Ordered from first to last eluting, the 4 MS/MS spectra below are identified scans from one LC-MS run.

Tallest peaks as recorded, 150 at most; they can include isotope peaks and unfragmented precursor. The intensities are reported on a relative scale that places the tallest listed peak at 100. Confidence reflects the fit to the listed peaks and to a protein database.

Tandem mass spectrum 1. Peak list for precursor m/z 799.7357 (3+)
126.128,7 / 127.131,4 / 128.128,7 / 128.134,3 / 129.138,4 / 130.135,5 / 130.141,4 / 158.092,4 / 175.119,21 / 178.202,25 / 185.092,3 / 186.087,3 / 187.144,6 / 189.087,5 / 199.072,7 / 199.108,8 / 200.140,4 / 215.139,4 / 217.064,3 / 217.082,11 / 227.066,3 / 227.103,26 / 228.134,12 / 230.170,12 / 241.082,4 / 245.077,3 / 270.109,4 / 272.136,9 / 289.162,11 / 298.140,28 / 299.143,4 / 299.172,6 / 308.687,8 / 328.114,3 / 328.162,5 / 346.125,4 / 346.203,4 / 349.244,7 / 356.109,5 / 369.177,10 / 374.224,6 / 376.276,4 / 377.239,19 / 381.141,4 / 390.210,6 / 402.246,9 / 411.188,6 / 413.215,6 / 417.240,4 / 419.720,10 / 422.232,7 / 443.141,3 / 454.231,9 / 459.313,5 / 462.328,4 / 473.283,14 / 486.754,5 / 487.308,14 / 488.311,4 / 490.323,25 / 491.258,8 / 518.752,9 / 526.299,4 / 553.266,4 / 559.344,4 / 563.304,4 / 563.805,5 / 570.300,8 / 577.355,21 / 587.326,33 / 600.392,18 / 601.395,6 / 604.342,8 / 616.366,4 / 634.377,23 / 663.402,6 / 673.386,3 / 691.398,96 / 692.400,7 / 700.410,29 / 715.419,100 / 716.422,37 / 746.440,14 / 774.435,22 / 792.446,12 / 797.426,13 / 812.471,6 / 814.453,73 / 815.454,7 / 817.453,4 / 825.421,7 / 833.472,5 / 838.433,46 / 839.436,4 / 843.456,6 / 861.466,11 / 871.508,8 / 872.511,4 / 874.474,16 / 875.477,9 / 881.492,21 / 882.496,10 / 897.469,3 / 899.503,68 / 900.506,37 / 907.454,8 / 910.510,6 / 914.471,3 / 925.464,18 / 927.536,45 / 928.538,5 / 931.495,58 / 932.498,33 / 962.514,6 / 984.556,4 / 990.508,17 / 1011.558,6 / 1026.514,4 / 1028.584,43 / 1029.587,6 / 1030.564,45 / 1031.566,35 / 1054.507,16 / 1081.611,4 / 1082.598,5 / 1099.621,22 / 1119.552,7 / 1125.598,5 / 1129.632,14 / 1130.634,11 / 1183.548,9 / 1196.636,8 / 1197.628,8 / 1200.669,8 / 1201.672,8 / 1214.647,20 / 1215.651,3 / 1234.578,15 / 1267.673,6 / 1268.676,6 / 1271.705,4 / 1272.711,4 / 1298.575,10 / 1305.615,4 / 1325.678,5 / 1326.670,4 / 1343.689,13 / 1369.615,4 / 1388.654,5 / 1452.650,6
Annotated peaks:
175.12: y(1)
289.16: y(2)
402.25: y(3)
473.28: y(4)
587.33: y(5)
700.41: y(6)
814.45: y(7)
927.54: y(8)
1028.58: y(9)
1099.62: y(10)
1214.65: y(11)
1343.69: y(12)
377.24: b(1)
490.32: b(2)
577.36: b(3)
634.38: b(4)
691.40: b(5)
838.43: b(6)
925.46: b(7)
1054.51: b(8)
1183.55: b(9)
1298.58: b(10)
1369.62: b(11)
158.09: y(1)-NH3
272.14: y(2)-NH3
570.30: y(5)-NH3
797.43: y(7)-NH3
910.51: y(8)-NH3
1011.56: y(9)-NH3
1081.61: y(10)-H2O
1082.60: y(10)-NH3
1196.64: y(11)-H2O
1325.68: y(12)-H2O
559.34: b(3)-H2O
616.37: b(4)-H2O
673.39: b(5)-H2O
774.44: b(6)-CH4SO
861.47: b(7)-CH4SO
907.45: b(7)-H2O
990.51: b(8)-CH4SO
1119.55: b(9)-CH4SO
1234.58: b(10)-CH4SO
1305.62: b(11)-CH4SO
1452.65: b(12)-H2O
349.24: a(1)
462.33: a(2)
663.40: a(5)
897.47: a(7)
1026.51: a(8)
186.09: int(NA)
187.14: int(TL-CO)
189.09: int(SE-CO)
199.07: int(SE-H2O)
200.14: int(LN-CO)
215.14: int(TL)
217.08: int(SE)
227.07: int(ED-H2O)
228.13: int(LN)
245.08: int(ED)
299.17: int(LNA)
328.11: int(SEE-H2O)
346.13: int(SEE)
413.22: int(NLNA)
230.17: whole tag
126.13: tag reporter
127.13: tag reporter
128.13: tag reporter
128.13: tag reporter
129.14: tag reporter
130.14: tag reporter
130.14: tag reporter
692.40: b(5) isotope
815.45: y(7) isotope
839.44: b(6) isotope
928.54: y(8) isotope
1029.59: y(9) isotope
1215.65: y(11) isotope
1326.67: y(12)-H2O isotope
Ranked matches: {"[TMT6plex]-FLSGGM[Oxidation]SEEDATLNLNAINR": 0.99}

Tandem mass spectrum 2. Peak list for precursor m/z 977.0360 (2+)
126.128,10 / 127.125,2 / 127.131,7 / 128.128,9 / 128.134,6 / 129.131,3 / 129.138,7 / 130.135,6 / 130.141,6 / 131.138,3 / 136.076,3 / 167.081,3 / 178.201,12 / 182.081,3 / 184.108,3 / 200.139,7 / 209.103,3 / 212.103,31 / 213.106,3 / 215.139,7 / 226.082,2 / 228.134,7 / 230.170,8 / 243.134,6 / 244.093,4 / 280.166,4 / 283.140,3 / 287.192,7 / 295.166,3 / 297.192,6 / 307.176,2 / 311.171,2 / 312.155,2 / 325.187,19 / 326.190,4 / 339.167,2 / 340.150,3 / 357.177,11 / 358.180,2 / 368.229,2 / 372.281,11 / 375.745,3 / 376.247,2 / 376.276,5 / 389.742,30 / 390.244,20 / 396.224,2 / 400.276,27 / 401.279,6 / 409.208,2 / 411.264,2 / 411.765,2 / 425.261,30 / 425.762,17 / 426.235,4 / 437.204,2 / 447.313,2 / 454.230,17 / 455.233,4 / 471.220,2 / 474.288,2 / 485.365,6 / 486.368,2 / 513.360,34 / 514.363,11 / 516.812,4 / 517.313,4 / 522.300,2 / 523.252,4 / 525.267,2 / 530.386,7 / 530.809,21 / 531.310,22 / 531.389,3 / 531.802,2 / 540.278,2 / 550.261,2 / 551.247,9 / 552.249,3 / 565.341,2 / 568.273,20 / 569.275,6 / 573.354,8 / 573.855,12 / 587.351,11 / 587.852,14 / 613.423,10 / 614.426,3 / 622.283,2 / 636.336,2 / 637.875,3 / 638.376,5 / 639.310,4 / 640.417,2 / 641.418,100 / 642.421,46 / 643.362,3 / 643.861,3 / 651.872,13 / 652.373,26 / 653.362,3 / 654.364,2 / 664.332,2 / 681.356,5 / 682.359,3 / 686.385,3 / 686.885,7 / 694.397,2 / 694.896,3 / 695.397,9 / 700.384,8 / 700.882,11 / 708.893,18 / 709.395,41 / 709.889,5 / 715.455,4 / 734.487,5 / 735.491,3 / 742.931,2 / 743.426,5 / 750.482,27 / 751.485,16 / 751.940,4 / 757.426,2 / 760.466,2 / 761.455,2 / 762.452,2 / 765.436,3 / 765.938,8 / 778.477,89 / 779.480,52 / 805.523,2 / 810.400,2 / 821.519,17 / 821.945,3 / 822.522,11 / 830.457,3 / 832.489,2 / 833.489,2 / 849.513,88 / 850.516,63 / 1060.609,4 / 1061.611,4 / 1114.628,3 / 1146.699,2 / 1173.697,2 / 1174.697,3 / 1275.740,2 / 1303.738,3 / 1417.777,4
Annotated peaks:
182.08: y(1)
295.17: y(2)
287.19: b(1)
400.28: b(2)
513.36: b(3)
641.42: b(4)
778.48: b(5)
849.51: b(6)
1060.61: b(8)
530.81: b(8)²⁺
1173.70: b(9)
587.35: b(9)²⁺
651.87: b(10)²⁺
708.89: b(11)²⁺
765.44: b(12)²⁺
760.47: b(5)-H2O
761.46: b(5)-NH3
832.49: b(6)-NH3
522.30: b(8)-NH3²⁺
643.36: b(10)-NH3²⁺
700.38: b(11)-NH3²⁺
372.28: a(2)
485.37: a(3)
613.42: a(4)
750.48: a(5)
821.52: a(6)
184.11: int(PN-CO)
200.14: int(NL-CO)
209.10: int(HA)
212.10: int(PN)
215.14: int(LE-CO)
226.08: int(EN-H2O)
228.13: int(NL)
243.13: int(LE)
244.09: int(EN)
283.14: int(APN)
325.19: int(PNL)
339.17: int(NLE-H2O)
357.18: int(NLE)
396.22: int(APNL)
454.23: int(PNLE)
471.22: int(NLEN)
568.27: int(PNLEN)
681.36: int(PNLENI)
136.08: imm(Y)
230.17: whole tag
126.13: tag reporter
127.13: tag reporter
127.13: tag reporter
128.13: tag reporter
128.13: tag reporter
129.13: tag reporter
129.14: tag reporter
130.14: tag reporter
130.14: tag reporter
131.14: tag reporter
213.11: int(PN) isotope
326.19: int(PNL) isotope
358.18: int(NLE) isotope
401.28: b(2) isotope
455.23: int(PNLE) isotope
486.37: a(3) isotope
514.36: b(3) isotope
531.31: b(8)²⁺ isotope
569.28: int(PNLEN) isotope
587.85: b(9)²⁺ isotope
614.43: a(4) isotope
642.42: b(4) isotope
643.86: b(10)-NH3²⁺ isotope
682.36: int(PNLENI) isotope
700.88: b(11)-NH3²⁺ isotope
751.49: a(5) isotope
762.45: b(5)-NH3 isotope
779.48: b(5) isotope
822.52: a(6) isotope
833.49: b(6)-NH3 isotope
850.52: b(6) isotope
1061.61: b(8) isotope
1174.70: b(9) isotope
Ranked matches: {"[TMT6plex]-GIIQHAPNLENIELY": 0.99}

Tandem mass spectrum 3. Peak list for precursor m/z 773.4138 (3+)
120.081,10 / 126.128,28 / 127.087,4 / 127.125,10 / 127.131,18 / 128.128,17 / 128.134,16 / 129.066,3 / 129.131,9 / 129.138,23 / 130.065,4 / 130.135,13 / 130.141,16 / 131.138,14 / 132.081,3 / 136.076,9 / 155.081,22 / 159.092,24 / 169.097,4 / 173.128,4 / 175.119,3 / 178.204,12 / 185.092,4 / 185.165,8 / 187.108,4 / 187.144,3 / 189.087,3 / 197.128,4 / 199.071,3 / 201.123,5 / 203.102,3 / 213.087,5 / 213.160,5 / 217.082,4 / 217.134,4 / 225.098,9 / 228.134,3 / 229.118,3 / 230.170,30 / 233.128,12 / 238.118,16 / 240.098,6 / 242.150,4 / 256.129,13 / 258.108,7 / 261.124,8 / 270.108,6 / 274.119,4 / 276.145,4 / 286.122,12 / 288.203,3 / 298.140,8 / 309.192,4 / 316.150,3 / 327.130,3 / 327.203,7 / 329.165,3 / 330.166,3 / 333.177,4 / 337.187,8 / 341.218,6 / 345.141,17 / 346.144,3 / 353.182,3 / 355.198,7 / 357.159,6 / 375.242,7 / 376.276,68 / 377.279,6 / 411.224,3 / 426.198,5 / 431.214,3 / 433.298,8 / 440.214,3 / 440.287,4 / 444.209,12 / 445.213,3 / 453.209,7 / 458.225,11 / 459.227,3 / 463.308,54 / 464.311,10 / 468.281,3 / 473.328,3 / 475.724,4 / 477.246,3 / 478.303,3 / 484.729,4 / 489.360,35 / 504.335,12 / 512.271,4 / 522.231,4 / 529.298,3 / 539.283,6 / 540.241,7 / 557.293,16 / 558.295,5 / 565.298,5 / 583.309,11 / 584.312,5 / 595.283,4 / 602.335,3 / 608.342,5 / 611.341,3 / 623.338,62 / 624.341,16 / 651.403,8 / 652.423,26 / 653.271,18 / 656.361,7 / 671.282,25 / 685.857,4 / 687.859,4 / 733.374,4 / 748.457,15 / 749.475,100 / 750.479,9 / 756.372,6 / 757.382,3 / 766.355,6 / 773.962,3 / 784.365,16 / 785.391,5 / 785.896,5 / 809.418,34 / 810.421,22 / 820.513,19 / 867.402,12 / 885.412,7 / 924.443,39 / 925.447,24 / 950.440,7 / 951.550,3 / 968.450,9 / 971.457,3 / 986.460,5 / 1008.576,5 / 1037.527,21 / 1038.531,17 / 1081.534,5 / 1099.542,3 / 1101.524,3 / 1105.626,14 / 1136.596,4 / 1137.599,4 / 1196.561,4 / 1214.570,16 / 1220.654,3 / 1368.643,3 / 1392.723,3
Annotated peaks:
376.28: y(1)
463.31: y(2)
623.34: y(3)
809.42: y(4)
924.44: y(5)
1037.53: y(6)
1136.60: y(7)
187.11: b(2)
316.15: b(3)
444.21: b(4)
557.29: b(5)
656.36: b(6)
169.10: b(2)-H2O
298.14: b(3)-H2O
426.20: b(4)-H2O
539.28: b(5)-H2O
529.30: a(5)
238.12: int(GTP-H2O)
256.13: int(GTP)
327.13: int(SEQ-H2O)
341.22: int(QIV)
345.14: int(SEQ)
355.20: int(PGTV)
458.23: int(SEQI)
468.28: int(PGTVL)
583.31: int(PGTVLD)
159.09: imm(W)
230.17: whole tag
126.13: tag reporter
127.13: tag reporter
127.13: tag reporter
128.13: tag reporter
128.13: tag reporter
129.13: tag reporter
129.14: tag reporter
130.14: tag reporter
130.14: tag reporter
131.14: tag reporter
346.14: int(SEQ) isotope
377.28: y(1) isotope
445.21: b(4) isotope
459.23: int(SEQI) isotope
464.31: y(2) isotope
558.30: b(5) isotope
584.31: int(PGTVLD) isotope
624.34: y(3) isotope
810.42: y(4) isotope
925.45: y(5) isotope
1038.53: y(6) isotope
1137.60: y(7) isotope
Ranked matches: {"VSEQIVIGTPGTVLDWC[Carbamidomethyl]SK[TMT6plex]": 0.99}

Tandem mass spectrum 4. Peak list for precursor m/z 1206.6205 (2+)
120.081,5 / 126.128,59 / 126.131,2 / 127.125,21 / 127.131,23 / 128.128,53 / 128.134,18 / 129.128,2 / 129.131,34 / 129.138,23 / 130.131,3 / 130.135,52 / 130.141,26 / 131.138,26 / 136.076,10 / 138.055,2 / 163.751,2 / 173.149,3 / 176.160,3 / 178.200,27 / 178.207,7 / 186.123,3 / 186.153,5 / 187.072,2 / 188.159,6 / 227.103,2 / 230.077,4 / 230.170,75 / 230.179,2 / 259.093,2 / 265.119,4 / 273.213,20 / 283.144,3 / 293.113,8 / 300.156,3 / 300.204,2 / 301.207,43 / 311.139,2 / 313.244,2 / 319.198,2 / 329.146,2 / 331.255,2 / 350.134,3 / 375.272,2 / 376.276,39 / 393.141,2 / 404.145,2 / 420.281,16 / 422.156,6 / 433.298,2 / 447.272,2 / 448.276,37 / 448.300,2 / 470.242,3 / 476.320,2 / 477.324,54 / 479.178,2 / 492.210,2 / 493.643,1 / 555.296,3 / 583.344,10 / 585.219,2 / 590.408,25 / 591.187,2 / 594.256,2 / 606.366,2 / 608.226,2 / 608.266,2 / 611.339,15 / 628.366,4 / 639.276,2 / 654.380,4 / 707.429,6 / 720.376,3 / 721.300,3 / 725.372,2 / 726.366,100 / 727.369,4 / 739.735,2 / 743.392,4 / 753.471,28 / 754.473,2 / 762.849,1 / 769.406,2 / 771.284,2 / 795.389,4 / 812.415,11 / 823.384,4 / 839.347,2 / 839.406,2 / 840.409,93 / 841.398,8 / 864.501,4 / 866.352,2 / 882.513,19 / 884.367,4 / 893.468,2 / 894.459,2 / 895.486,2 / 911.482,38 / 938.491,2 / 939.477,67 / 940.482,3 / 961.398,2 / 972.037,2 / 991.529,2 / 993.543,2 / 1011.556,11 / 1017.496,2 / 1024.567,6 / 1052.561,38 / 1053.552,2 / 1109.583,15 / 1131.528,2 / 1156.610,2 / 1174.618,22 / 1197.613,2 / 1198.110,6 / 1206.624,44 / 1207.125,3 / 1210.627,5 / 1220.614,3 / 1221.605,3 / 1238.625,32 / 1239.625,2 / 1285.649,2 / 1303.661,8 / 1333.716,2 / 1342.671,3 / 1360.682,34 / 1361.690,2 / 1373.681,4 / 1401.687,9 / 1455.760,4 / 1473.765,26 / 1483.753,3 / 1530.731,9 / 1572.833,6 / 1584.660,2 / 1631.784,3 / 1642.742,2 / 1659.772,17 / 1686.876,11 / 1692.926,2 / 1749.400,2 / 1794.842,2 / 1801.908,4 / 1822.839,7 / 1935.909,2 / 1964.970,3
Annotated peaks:
376.28: y(1)
477.32: y(2)
590.41: y(3)
753.47: y(4)
882.51: y(5)
1011.56: y(6)
1174.62: y(7)
1303.66: y(8)
1360.68: y(9)
1473.77: y(10)
1572.83: y(11)
1686.88: y(12)
1801.91: y(13)
1964.97: y(14)
301.21: b(1)
448.28: b(2)
611.34: b(3)
726.37: b(4)
840.41: b(5)
939.48: b(6)
1052.56: b(7)
1109.58: b(8)
1238.63: b(9)
1401.69: b(10)
1530.73: b(11)
1659.77: b(12)
1822.84: b(13)
1935.91: b(14)
864.50: y(5)-H2O
993.54: y(6)-H2O
1156.61: y(7)-H2O
1285.65: y(8)-H2O
1342.67: y(9)-H2O
1455.76: y(10)-H2O
823.38: b(5)-NH3
1220.61: b(9)-H2O
1221.61: b(9)-NH3
1642.74: b(12)-NH3
273.21: a(1)
420.28: a(2)
583.34: a(3)
812.42: a(5)
911.48: a(6)
1024.57: a(7)
1210.63: a(9)
1631.78: a(12)
1794.84: a(13)
1197.61: parent-H2O²⁺
1198.11: parent-NH3²⁺
1206.62: parent²⁺
187.07: int(GE)
230.08: int(N[Deamidated]N)
259.09: int(EE)
265.12: int(EY-CO)
283.14: int(FY-CO)
293.11: int(EY)
300.16: int(LGE)
311.14: int(FY)
329.15: int(N[Deamidated]NV)
350.13: int(GEY)
393.14: int(YN[Deamidated]N)
404.15: int(EYE-H2O)
422.16: int(EYE)
479.18: int(GEYE)
492.21: int(YN[Deamidated]NV)
585.22: int(YEEY)
120.08: imm(F)
136.08: imm(Y)
230.17: whole tag
126.13: tag reporter
126.13: tag reporter
127.13: tag reporter
127.13: tag reporter
128.13: tag reporter
128.13: tag reporter
129.13: tag reporter
129.13: tag reporter
129.14: tag reporter
130.13: tag reporter
130.14: tag reporter
130.14: tag reporter
131.14: tag reporter
727.37: b(4) isotope
754.47: y(4) isotope
940.48: b(6) isotope
1207.13: parent²⁺ isotope
1239.63: b(9) isotope
1361.69: y(9) isotope
Ranked matches: {"[TMT6plex]-AFYN[Deamidated]NVLGEYEEYITK[TMT6plex]": 0.99}

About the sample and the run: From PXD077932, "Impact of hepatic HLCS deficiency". Biological source: Mus musculus. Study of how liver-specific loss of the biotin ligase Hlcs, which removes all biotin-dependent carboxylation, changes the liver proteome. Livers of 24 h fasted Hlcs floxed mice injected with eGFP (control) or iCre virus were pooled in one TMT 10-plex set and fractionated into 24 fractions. Sample details: run type: fraction series; material: liver; genotype: Hlcs floxed; time: 24 h fasted; tmt mix: eGFP-injected control and iCre-injected Hlcs liver knockout; fraction: 3. Proteolytic enzyme: trypsin. MS instrument: Orbitrap Fusion Lumos | fragmentation: HCD.